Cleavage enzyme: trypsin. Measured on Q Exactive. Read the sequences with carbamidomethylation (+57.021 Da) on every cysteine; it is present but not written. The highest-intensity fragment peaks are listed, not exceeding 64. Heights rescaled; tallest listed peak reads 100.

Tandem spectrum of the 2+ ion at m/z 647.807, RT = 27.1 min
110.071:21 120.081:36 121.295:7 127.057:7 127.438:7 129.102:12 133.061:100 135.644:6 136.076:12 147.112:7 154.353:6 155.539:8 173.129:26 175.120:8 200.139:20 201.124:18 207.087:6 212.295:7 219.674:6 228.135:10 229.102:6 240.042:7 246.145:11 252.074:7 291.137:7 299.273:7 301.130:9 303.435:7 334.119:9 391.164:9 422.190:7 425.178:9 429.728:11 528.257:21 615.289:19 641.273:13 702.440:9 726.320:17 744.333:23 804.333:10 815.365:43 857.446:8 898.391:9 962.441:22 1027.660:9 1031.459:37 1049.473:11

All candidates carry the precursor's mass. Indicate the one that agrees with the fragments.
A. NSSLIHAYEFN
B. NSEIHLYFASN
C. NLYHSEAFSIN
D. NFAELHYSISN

Which one? C, NLYHSEAFSIN. Tally of matched b and y ions: 1 for A, 2 for B, 9 for C and 2 for D.

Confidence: 99%
Assignments:
133.061: y1
246.145: y2
228.135: b2
528.257: b4
615.289: b5
744.333: b6
815.365: b7
962.441: b8
1049.473: b9
726.320: b6-H2O
1031.459: b9-H2O
200.139: a2
173.129: internal SI-CO
201.124: internal SI
301.130: internal YH
425.178: internal HSEA
110.071: imm. H
120.081: imm. F
136.076: imm. Y